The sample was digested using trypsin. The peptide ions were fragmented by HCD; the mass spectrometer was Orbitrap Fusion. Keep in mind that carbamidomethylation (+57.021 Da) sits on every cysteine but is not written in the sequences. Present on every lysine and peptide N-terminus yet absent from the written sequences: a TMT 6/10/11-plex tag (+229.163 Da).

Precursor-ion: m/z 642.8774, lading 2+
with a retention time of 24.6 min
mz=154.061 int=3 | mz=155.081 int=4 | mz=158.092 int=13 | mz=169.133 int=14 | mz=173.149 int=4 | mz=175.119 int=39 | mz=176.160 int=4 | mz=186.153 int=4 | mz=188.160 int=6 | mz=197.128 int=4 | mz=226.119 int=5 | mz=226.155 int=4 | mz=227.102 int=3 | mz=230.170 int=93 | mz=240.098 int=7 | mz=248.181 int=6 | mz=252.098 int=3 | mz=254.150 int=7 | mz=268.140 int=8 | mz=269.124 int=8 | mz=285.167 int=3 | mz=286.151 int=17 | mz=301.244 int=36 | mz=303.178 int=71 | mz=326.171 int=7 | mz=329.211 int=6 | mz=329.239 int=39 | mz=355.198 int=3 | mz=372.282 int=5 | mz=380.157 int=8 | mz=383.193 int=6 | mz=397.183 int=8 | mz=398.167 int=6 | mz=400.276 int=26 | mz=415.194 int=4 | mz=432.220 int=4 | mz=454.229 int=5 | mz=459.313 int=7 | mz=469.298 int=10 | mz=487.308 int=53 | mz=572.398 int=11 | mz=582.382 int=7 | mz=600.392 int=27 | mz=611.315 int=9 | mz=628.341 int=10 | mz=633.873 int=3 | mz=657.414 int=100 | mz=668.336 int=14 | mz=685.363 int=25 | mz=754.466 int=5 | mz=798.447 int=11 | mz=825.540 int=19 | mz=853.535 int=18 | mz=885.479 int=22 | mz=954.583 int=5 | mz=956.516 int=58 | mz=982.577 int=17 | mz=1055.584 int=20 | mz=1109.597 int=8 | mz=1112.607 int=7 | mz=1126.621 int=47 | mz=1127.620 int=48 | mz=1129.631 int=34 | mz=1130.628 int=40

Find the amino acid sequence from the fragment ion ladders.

A neutral mass of 1283.740 Da follows from the precursor at m/z 642.8774 with charge 2+.

y series read C-terminus first; origin at water plus a proton (19.018):
y1 175.119: +156.101 = R
y2 303.178: +128.059 = Q
y3 432.220: +129.042 = E
y5 628.341: +196.121 = tentatively P + V, order unknown
y6 685.363: +57.022 = G
y7 798.447: +113.084 = L/I
y8 885.479: +87.032 = S
y9 956.516: +71.037 = A
The whole peptide (MH+) lies 328.23 above the last y ion, matching V with the terminal +229.16

The b series goes from the N-terminus, and its starting value is a proton (1.007):
b1 329.239: +328.232 = V with the terminal +229.16
b2 400.276: +71.037 = A
b3 487.308: +87.032 = S
b4 600.392: +113.084 = L/I
b5 657.414: +57.022 = G
b6 754.466: +97.052 = P
b7 853.535: +99.069 = V
b8 982.577: +129.042 = E
Taking water and the last b ion from MH+ leaves 284.16 = tentatively Q + R, order unknown

The peptide assignment is VASLGPVEQR, for which the calculated mass is 1283.740 Da. Note that the steps do not separate L from I.

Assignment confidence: 99%
Ion assignments:
175.119: y1
303.178: y2
432.220: y3
628.341: y5
685.363: y6
798.447: y7
885.479: y8
956.516: y9
329.239: b1
400.276: b2
487.308: b3
600.392: b4
657.414: b5
754.466: b6
853.535: b7
982.577: b8
158.092: y1-17
285.167: y2-18
286.151: y2-17
415.194: y3-17
611.315: y5-17
668.336: y6-17
469.298: b3-18
582.382: b4-18
301.244: a1
372.282: a2
459.313: a3
572.398: a4
825.540: a7
954.583: a8
633.873: p-18^2
155.081: internal GP
169.133: internal PV-28
197.128: internal PV
254.150: internal GPV
326.171: internal PVE
355.198: internal SLGP
383.193: internal GPVE
454.229: internal PVEQ
230.170: intact tag